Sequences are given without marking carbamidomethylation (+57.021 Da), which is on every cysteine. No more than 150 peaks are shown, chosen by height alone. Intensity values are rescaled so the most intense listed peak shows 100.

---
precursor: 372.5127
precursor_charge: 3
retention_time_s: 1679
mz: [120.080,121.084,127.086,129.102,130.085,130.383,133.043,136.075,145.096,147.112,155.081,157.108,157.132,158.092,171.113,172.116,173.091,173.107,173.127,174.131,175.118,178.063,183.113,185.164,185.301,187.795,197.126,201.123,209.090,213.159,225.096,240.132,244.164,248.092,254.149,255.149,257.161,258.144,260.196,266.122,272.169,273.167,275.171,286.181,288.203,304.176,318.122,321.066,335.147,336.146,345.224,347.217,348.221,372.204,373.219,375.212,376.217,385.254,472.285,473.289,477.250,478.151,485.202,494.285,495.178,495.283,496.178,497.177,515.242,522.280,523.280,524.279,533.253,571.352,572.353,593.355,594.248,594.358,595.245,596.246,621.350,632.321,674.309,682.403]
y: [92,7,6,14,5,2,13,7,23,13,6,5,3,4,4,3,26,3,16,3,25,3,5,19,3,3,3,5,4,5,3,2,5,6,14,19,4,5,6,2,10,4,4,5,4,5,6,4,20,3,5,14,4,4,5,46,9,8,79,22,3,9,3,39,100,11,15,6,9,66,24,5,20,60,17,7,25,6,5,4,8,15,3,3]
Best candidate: RFAFVCCR, 99%
Modified residues: only the fixed ones
Elemental formula: C48H74N16O11S2
Theoretical neutral mass: 1114.5164 Da
Precursor mass error: -0.2 ppm
Share of listed intensity explained: 50%
Protein's organism: Caenorhabditis elegans
Precursor neutral mass: 1114.516 Da
Order not shown by the fragments: R1-F2
Matched peaks:
175.118 y1
335.147 y2
495.178 y3
248.092 y3²⁺
594.248 y4
304.176 b2
375.212 b3
522.280 b4
621.350 b5
157.108 y1-H2O
158.092 y1-NH3
318.122 y2-NH3
478.151 y3-NH3
347.217 a3
494.285 a4
593.355 a5
321.066 int. CC
120.080 immonium F
133.043 immonium C(cam)
121.084 immonium F 13C
348.221 a3 13C
376.217 b3 13C
496.178 y3 13C
497.177 y3 13C2
523.280 b4 13C
524.279 b4 13C2

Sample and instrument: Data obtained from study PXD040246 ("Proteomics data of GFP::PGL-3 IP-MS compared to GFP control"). Sample: Caenorhabditis elegans. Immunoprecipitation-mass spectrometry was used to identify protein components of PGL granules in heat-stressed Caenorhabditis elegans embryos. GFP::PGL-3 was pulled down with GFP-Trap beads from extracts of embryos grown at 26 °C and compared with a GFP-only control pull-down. Conditions of this sample: material: embryos; treatment: heat stress (26 °C); extract: GFP-Trap immunoprecipitation. Proteolytic enzyme: trypsin. Spectra were acquired by HCD fragmentation; the instrument was Orbitrap Exploris 480.